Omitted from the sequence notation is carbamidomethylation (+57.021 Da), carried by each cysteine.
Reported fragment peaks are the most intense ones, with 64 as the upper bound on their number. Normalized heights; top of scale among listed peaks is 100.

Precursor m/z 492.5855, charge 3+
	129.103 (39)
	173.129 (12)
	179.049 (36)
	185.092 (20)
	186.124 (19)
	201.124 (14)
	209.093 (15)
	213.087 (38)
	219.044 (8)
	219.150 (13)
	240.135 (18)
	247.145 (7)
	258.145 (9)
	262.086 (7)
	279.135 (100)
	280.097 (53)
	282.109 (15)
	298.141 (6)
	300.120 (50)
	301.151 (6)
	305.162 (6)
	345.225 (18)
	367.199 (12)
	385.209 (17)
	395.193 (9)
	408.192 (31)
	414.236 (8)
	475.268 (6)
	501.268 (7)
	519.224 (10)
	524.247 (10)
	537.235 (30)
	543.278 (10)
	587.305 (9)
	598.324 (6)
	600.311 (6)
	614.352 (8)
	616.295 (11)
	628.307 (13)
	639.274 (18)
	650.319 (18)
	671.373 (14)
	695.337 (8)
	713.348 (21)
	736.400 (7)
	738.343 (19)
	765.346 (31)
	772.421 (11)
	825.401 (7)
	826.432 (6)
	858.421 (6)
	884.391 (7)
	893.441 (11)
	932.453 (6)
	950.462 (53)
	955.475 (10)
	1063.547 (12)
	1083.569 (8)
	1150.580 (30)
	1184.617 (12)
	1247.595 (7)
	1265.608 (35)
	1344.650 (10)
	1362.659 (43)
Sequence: IPDSIGKDIEKTC (confidence 99%)
Modified residues: only the fixed ones; Share of listed intensity explained: 49%; Species: Caenorhabditis elegans; Peptide ends: one end was not made by the enzyme
Peaks accounted for: 179.049: y1; 280.097: y2; 408.192: y3; 537.235: y4; 650.319: y5; 765.346: y6; 893.441: y7; 950.462: y8; 1063.547: y9; 1150.580: y10; 1265.608: y11; 1362.659: y12; 826.432: b8; 262.086: y2-H2O; 519.224: y4-H2O; 932.453: y8-H2O; 1247.595: y11-H2O; 1344.650: y12-H2O; 395.193: b4-H2O; 240.135: int SIG-H2O; 258.145: int SIG; 282.109: int PDS-H2O; 300.120: int PDS; 301.151: int GKD; 414.236: int IGKD; 598.324: int PDSIGK

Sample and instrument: The specimen is from Caenorhabditis elegans. Experimental condition: strain: syp-4::ha(ie29); gfp::cosa-1(meIs8); genotype: HA-tagged SYP-4, GFP-tagged COSA-1; material: meiotic nuclei from germline; time: young adult (48 hours after L1); medium: peptone-enriched nematode growth medium with E. coli OP50; treatment: bait: anti-HA antibody (SYP-4::HA); extract: anti-HA immunoprecipitation, in-gel digestion. The protease used was chymotrypsin.